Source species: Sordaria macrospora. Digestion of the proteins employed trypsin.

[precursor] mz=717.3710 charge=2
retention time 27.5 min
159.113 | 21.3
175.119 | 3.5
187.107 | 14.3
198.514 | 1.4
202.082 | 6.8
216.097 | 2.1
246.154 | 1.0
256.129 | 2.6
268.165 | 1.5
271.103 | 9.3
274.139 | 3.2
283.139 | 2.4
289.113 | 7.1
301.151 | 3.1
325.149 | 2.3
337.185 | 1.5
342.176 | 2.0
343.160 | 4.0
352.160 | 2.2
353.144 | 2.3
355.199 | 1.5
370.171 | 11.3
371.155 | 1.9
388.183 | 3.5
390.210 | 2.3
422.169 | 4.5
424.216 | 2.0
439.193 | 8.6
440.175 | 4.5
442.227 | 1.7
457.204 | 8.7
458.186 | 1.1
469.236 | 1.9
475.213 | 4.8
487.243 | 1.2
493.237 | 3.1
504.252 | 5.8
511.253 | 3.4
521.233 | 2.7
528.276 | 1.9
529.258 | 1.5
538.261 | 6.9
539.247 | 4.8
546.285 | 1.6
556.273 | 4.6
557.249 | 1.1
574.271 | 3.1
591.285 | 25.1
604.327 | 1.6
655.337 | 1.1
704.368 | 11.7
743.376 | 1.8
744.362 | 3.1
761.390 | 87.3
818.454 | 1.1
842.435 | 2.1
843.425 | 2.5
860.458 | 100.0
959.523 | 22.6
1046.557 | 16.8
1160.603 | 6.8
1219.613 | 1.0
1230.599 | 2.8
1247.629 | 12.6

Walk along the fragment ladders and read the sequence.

The precursor's neutral mass is 1432.727 Da, given m/z 717.3710 and charge 2+.

y fragments, read from the C-terminus, starting with one water and one proton (19.018):
y1 175.119: +156.101 = R
y2 246.154: +71.035 = A
y4 390.210: +144.056 = a gap (could be G + S, in either order)
y5 504.252: +114.042 = N
y6 591.285: +87.033 = S
y7 704.368: +113.083 = L/I
y8 761.390: +57.022 = G
y9 860.458: +99.068 = V
y10 959.523: +99.065 = V
y11 1046.557: +87.034 = S
y12 1160.603: +114.046 = N
y13 1247.629: +87.026 = S
From: last y ion; to: whole peptide (MH+); difference: 186.11 = a gap (could be S + V, in either order)

Here is the b series, read from the N-terminus and starting from a proton (1.007):
b2 187.107: +186.100 = a gap (could be S + V, in either order)
b3 274.139: +87.032 = S
b4 388.183: +114.044 = N
b5 475.213: +87.030 = S

Putting the steps together: [186.100]SNSVVGLSN[144.056]AR. This is not a full sequence. Leu and Ile weigh the same, so both are written L.

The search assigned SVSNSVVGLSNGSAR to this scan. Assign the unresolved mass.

SV accounts for the 186.100 gap (calc. 186.100).
GS accounts for the 144.056 gap (calc. 144.053).
Peptide mass: 1432.727 Da (calculated).

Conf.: 0.99
Fragment annotation: 159.113 is a2; 175.119 is y1; 187.107 is b2; 202.082 is SN internal; 216.097 is GSA internal; 246.154 is y2; 256.129 is b3-H2O; 271.103 is SNS-H2O internal; 274.139 is b3; 283.139 is VSN-H2O internal; 289.113 is SNS internal; 301.151 is VSN internal; 370.171 is b4-H2O; 371.155 is b4-NH3; 388.183 is b4; 390.210 is y4; 457.204 is b5-H2O; 458.186 is b5-NH3; 475.213 is b5; 504.252 is y5; 556.273 is b6-H2O; 591.285 is y6; 655.337 is b7-H2O; 704.368 is y7; 743.376 is y8-H2O; 744.362 is y8-NH3; 761.390 is y8; 843.425 is y9-NH3; 860.458 is y9; 959.523 is y10; 1046.557 is y11; 1160.603 is y12; 1230.599 is y13-NH3; 1247.629 is y13